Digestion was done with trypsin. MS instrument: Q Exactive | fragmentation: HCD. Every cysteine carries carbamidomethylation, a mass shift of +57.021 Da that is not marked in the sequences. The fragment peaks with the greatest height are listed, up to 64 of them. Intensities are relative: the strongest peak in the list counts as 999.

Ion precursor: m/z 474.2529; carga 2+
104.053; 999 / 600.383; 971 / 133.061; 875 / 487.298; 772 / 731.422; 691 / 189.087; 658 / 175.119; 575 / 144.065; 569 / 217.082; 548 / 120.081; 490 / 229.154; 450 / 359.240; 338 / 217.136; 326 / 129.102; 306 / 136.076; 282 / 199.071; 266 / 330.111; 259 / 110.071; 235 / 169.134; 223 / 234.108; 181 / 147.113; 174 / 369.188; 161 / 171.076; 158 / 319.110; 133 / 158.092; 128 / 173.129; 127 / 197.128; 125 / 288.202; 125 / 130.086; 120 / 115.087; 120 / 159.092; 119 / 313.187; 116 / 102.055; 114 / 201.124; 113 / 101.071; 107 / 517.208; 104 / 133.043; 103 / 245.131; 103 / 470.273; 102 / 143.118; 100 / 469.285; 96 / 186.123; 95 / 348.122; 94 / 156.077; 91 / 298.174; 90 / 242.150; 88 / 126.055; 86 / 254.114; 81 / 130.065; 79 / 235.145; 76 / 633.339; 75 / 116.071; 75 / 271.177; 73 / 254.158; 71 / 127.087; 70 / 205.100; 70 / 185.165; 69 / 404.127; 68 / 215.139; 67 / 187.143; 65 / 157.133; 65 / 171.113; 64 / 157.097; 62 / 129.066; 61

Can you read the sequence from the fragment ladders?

A precursor at m/z 474.2529 with charge 2+ means a neutral mass of 946.491 Da.

y ladder, starting at 19.018 for water plus a proton, read from the C-terminus:
y1 175.119: +156.101 = R
y2 288.202: +113.083 = L/I
y3 359.240: +71.038 = A
y4 487.298: +128.058 = Q
y5 600.383: +113.085 = L/I
y6 731.422: +131.039 = M
Gap between the last y ion and the whole peptide (MH+): 216.08 = a gap that could be D + T, or E + S

Starting from a proton (1.007), the b series reads from the N-terminus:
b2 217.082: +216.075 = a gap that could be D + T, or E + S
b3 348.122: +131.040 = M

These singly charged ions give only part of the sequence: <216.075>MLQALR. Read L as L or I.

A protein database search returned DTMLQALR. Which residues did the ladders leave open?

216.075 = DT (calculated 216.075)
Total: 946.491 Da calculated, 946.491 Da from the precursor.

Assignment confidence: very strong, 99%
Fragment assignments: {"imm Q": 101.07, "imm M": 104.05, "y1-NH3": 158.09, "y1": 175.12, "a2": 189.09, "b2-H2O": 199.07, "b2": 217.08, "internal ML-CO": 217.14, "internal LQ": 242.15, "internal ML": 245.13, "y2-NH3": 271.18, "y2": 288.20, "internal LQA": 313.19, "b3-H2O": 330.11, "b3": 348.12, "y3": 359.24, "y4-H2O": 469.29, "y4-NH3": 470.27, "y4": 487.30, "y5": 600.38, "y6": 731.42}